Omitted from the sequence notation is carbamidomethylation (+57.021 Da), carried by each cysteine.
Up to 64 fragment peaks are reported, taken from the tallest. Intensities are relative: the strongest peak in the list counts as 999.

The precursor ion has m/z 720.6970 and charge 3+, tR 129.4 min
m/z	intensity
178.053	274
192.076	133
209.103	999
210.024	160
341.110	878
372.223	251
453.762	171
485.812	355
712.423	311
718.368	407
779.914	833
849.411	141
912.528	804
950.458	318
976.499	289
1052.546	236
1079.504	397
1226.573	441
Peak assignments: b2 (209.103), y6 (718.368), y7 (849.411), y8 (950.458), y17(2+) (976.499), y9 (1079.504), y10 (1226.573)
Best candidate: AHAGKLENIFETMGQEEKK - strong, 90%
Monoisotopic mass: 2159.0681 Da; Bonds covered: 6 of 18; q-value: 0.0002; Protein: Translation initiation factor IF-2 (infB, Q88DV7); Taxon: Pseudomonas putida; Measured neutral mass: 2159.069 Da

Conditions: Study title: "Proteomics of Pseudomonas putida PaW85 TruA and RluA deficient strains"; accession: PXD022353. organism=Pseudomonas putida KT2440. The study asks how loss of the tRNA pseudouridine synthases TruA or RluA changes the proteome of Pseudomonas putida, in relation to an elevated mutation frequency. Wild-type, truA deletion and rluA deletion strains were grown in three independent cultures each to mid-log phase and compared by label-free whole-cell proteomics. Sample details: strain: PaW85 (KT2440 isogenic); material: whole cells; genotype: rluA deletion; medium: M9 glucose + casamino acids; time: mid-log phase. Enzyme used for proteolysis: trypsin. What were the spectra measured on? LTQ Orbitrap XL.